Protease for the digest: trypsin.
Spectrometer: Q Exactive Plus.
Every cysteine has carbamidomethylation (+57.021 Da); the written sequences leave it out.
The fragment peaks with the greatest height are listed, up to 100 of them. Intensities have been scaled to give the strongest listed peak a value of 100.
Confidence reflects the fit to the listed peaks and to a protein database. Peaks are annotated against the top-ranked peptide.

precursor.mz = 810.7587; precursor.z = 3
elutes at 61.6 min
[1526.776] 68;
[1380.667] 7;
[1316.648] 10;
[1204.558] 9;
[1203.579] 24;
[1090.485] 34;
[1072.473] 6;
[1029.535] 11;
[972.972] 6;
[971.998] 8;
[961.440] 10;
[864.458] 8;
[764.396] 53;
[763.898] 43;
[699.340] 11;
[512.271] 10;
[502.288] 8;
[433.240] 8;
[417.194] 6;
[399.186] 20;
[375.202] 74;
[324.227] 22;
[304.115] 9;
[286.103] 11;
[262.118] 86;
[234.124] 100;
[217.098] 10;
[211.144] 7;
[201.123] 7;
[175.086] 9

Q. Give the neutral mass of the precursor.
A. 2429.254 Da = 3 × (m/z − 1.00728).

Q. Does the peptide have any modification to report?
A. Yes, namely deamidation on N15.

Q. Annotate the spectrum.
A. 201.123: LS internal, 211.144: LP internal, 234.124: a2, 262.118: b2, 286.103: SES-H2O internal, 304.115: SES internal, 324.227: LPL internal, 375.202: b3, 433.240: y4, 699.340: y6, 763.898: y13++, 764.396: y13++ 13C, 961.440: y8, 971.998: y17++, 1072.473: y9-H2O, 1090.485: y9, 1203.579: y10, 1316.648: y11, 1526.776: y13

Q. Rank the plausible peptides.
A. NFILSESLPLLIEFN[Deamidated]HESAQK - good

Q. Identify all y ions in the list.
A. y4, y6, y8, y9, y10, y11, y13 and y17.

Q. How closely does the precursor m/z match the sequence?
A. m/z (calc) = 810.7566; error = +2.6 ppm.

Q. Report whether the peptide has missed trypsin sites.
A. None present.